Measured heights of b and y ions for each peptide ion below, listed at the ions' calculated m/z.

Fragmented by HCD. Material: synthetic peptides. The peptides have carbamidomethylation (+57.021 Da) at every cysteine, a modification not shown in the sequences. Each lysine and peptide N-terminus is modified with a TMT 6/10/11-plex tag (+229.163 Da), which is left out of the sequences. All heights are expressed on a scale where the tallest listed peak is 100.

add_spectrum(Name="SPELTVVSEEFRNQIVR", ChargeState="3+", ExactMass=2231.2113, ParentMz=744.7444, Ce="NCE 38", peaks={175.119: (100, "y1"), 958.515: (80, "y16^2+"), 317.202: (55, "b1"), 757.429: (46, "b5"), 466.775: (44, "y7^2+"), 856.498: (33, "b6"), 543.298: (30, "b3"), 656.382: (29, "b4"), 845.468: (25, "y14^2+"), 1029.557: (24, "b16^2+"), 923.481: (23, "b14^2+"), 980.023: (22, "b15^2+"), 955.566: (18, "b7"), 531.296: (17, "y8^2+"), 909.989: (17, "y15^2+"), 629.373: (16, "y5"), 788.926: (13, "y13^2+"), 274.187: (10, "y2"), 688.868: (9, "y11^2+")})

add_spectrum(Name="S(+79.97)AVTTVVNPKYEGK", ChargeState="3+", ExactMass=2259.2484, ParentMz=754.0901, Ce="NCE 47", peaks={433.297: (100, "y2"), 725.403: (57, "y4"), 376.276: (52, "y1"), 562.340: (43, "y3"), 590.361: (43, "y6^2+"), 397.169: (41, "b1"), 567.274: (21, "b3"), 1179.714: (15, "y6"), 468.206: (5, "b2"), 647.382: (5, "y7^2+"), 541.834: (4, "y5^2+"), 1293.757: (4, "y7"), 696.916: (3, "y8^2+")})

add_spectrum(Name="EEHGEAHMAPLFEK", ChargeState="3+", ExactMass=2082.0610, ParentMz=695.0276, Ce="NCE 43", peaks={811.378: (100, "b5"), 406.193: (91, "b5^2+"), 882.415: (86, "b6"), 376.276: (72, "y1"), 488.255: (68, "b2"), 441.711: (55, "b6^2+"), 652.387: (52, "y3"), 341.672: (47, "b4^2+"), 313.161: (44, "b3^2+"), 505.318: (43, "y2"), 862.524: (39, "y5"), 510.241: (38, "b7^2+"), 625.314: (34, "b3"), 359.213: (31, "b1"), 682.336: (28, "b4"), 765.471: (17, "y4"), 933.561: (10, "y6"), 1019.474: (7, "b7"), 575.761: (4, "b8^2+"), 1064.601: (3, "y7"), 611.280: (1, "b9^2+"), 1150.515: (1, "b8")})